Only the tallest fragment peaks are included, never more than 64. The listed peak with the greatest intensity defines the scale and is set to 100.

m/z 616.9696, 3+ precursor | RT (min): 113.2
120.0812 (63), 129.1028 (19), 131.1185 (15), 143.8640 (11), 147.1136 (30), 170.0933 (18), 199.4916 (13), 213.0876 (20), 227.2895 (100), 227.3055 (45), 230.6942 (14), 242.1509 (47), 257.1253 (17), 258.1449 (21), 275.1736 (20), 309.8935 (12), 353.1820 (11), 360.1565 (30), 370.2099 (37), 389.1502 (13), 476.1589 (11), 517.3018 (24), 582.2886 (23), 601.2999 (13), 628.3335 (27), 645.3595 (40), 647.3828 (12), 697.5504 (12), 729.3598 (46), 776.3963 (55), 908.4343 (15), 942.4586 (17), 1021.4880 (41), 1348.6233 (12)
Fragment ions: y1 147.1136 | y2 275.1736 | y4 517.3018 | y5 645.3595 | y6 776.3963 | y8 1021.4880 | b2 242.1509 | b3 370.2099 | b5 582.2886 | b6 729.3598 | b8 942.4586 | y1-H2O 129.1028 | y2-NH3 258.1449 | y5-NH3 628.3335 | b3-NH3 353.1820 | PD internal 213.0876 | QQ internal 257.1253 | PDF internal 360.1565 | MQE internal 389.1502 | Imm-F 120.0812
Best candidate: LQQPDFVNMMQEIQK (confident, 99%)
Mods: none
Molecular formula: C80H129N21O25S2
Precursor error: -2.2 ppm
Explained intensity: 67%
Cleavage: one end was not made by the enzyme

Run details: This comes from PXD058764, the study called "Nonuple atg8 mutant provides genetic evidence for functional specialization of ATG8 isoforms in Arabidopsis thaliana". The biological source of the sample is Arabidopsis thaliana. The peptides result from digestion with trypsin. The instrument in this experiment was Orbitrap Exploris 480; ions were fragmented by HCD.